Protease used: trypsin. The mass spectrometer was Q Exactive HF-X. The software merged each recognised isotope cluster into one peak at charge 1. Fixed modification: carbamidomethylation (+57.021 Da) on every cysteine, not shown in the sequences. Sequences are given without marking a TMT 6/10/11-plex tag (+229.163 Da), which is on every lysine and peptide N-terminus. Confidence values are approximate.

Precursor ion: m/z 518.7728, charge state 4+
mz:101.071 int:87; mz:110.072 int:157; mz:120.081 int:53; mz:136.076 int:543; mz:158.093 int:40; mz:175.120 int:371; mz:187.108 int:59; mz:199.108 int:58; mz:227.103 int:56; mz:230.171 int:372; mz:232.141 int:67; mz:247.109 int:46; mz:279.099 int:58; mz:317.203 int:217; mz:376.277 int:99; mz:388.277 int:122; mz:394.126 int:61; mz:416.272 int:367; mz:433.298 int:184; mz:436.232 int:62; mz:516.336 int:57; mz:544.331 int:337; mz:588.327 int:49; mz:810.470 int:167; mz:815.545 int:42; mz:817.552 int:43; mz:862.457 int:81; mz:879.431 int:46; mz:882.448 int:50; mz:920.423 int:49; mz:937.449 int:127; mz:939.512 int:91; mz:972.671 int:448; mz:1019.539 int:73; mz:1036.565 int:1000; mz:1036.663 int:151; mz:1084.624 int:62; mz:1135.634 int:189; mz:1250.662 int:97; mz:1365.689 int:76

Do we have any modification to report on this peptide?
No modification to report.

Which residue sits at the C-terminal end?
Arginine, i.e. R.

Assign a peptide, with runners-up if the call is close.
SVQYDDVPEYKDR
Estimated confidence: confident
Could also be: none

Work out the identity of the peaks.
imm(Q) 101.071 | imm(Y) 136.076 | y1-NH3 158.093 | y1 175.120 | int PE-CO 199.108 | int PE 227.103 | whole tag 230.171 | int YD 279.099 | b1 317.203 | a2 388.277 | int YDD 394.126 | b2 416.272 | a3 516.336 | b3 544.331 | y4 810.470 | int PEYKD 862.457 | b6-NH3 920.423 | b6 937.449 | y5 939.512 | y6-NH3 1019.539 | y6 1036.565 | y7 1135.634 | y8 1250.662 | y9 1365.689

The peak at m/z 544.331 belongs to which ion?
Peak m/z 544.331 -> b3: the first 3 residues (SVQ), charge 1+.

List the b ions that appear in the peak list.
b1, b2, b3 and b6.